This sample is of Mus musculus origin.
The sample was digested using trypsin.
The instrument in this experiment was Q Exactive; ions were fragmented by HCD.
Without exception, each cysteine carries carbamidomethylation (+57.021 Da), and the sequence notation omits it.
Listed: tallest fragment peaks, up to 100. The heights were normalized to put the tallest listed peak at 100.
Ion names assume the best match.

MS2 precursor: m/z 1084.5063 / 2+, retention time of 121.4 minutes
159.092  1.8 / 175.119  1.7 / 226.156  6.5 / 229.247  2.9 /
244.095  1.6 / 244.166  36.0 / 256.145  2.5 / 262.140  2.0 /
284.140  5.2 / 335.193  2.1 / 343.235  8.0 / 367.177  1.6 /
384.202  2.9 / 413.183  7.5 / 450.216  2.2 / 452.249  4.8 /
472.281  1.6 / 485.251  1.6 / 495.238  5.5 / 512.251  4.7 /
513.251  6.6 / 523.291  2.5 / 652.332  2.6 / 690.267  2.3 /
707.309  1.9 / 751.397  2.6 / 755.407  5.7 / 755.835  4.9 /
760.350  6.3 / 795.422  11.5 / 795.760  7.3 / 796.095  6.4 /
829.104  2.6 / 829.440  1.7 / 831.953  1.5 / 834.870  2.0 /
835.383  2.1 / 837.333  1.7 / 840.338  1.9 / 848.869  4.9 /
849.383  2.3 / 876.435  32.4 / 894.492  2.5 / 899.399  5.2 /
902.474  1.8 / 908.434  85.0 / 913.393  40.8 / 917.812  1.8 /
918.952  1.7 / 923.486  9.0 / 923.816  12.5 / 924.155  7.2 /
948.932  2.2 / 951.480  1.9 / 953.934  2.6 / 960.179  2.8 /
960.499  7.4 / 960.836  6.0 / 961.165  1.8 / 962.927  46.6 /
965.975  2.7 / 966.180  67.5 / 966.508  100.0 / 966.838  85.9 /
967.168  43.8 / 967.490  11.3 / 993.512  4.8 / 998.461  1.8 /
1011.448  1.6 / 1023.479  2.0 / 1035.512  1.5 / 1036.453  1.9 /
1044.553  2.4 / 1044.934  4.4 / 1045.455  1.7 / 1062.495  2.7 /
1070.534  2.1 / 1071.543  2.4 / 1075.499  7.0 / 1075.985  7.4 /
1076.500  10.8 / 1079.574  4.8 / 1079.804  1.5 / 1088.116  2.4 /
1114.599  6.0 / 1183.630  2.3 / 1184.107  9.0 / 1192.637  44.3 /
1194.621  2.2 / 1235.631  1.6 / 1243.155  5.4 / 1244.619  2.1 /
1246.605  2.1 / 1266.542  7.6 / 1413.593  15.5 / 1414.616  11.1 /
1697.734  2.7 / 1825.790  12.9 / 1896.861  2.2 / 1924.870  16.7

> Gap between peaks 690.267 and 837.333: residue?
Observed 147.066, residue mass 147.068, matched to phenylalanine (F).

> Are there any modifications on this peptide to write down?
Nope.

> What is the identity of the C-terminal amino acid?
K, lysine.

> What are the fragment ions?
y(2)+ +PK: 244.166
y(3)+ +V: 343.235
y(4)+ +E: 472.281
y(6)+ +PW: 755.407
y(7)+ +F: 902.474
y(16)++: 998.461
b(6)+: 690.267
b(7)+ +F: 837.333
b(11)+: 1266.542
b(12)+ +F: 1413.593
b(12)++: 707.309
b(13)++ +P: 755.835
b(14)++ +W: 848.869
b(15)+ +E: 1825.790
b(15)++: 913.393
b(16)+ +V: 1924.870
b(16)++: 962.927
b(17)++ +P: 1011.448
y(2)-H2O+: 226.156
b(16)-H2O++: 953.934
a(16)+: 1896.861
p-H2O++: 1075.499
p-NH3++: 1075.985
internal PWE: 413.183
internal PWEV: 512.251
imm(W): 159.092

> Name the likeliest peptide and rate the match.
1) TACYGHFGRSEFPWEVPK	almost certain, 99%

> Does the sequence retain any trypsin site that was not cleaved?
1, on the C-terminal side of R9.

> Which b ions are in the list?
b6, b7, b11, b12, b13, b14, b15, b16 and b17.